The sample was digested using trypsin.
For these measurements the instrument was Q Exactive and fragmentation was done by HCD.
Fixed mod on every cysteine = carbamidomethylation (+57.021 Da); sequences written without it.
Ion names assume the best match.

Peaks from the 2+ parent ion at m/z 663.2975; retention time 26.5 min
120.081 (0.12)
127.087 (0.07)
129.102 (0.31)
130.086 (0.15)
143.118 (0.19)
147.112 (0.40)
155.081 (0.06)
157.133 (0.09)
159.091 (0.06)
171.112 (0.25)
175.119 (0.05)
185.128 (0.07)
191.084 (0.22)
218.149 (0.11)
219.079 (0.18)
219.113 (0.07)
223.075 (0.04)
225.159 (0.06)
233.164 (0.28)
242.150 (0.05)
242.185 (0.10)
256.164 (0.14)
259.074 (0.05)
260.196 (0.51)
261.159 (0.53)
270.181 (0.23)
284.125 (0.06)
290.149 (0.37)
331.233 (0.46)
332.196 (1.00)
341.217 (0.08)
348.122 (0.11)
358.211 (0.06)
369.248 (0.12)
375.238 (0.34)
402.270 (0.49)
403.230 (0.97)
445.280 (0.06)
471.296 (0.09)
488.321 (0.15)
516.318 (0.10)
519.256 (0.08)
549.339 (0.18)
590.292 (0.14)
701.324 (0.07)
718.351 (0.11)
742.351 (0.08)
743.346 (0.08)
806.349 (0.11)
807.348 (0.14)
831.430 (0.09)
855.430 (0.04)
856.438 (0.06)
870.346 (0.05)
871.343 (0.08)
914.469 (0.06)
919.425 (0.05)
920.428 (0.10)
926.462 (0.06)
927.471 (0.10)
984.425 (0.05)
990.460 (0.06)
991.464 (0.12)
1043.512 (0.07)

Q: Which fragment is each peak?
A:
m/z 129.102: y(1)-H2O
m/z 130.086: y(1)-NH3
m/z 147.112: y(1)
m/z 155.081: b(2)-CH4SO
m/z 159.091: imm. W
m/z 191.084: a(2)
m/z 218.149: y(2)
m/z 219.079: b(2)
m/z 284.125: b(3)-CH4SO
m/z 348.122: b(3)
m/z 519.256: y(4)
m/z 590.292: y(5)
m/z 701.324: y(6)-NH3
m/z 718.351: y(6)
m/z 831.430: y(7)
m/z 914.469: y(8)-CH4SO
m/z 1043.512: y(9)-CH4SO

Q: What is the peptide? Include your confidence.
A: M[Oxidation]AEM[Oxidation]IQADWAK
Reliability: firm, 99%

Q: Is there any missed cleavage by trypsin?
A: None were missed.

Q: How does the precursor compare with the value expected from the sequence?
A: The calculated m/z is 663.2969, so the error is +1.0 ppm.